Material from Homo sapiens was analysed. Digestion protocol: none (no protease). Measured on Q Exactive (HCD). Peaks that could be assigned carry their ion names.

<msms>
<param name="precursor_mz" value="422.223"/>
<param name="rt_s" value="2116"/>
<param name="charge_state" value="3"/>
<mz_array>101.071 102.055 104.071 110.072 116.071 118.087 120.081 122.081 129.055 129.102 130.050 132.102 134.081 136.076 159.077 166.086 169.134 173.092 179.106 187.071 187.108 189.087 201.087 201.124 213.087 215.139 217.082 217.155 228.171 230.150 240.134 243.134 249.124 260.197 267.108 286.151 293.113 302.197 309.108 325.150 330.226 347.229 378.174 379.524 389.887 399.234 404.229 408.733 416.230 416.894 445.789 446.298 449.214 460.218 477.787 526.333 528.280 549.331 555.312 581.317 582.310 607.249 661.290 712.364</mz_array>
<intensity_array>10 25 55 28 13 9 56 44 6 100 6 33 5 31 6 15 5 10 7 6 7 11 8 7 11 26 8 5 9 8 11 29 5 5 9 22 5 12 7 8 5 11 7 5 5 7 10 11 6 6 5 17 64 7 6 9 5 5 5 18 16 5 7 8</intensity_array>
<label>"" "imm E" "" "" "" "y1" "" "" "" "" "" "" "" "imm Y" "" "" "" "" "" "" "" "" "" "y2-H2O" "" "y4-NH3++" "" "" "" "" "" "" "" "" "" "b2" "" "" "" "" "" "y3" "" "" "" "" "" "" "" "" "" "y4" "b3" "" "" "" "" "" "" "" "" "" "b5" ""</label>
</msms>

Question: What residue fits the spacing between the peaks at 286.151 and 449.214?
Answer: The spacing of 163.063 matches tyrosine (Y), whose residue mass is 163.063.

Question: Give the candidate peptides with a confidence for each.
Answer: REYPDGTVKTV
Est. probability: 99%

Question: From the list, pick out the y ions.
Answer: y1, y3 and y4.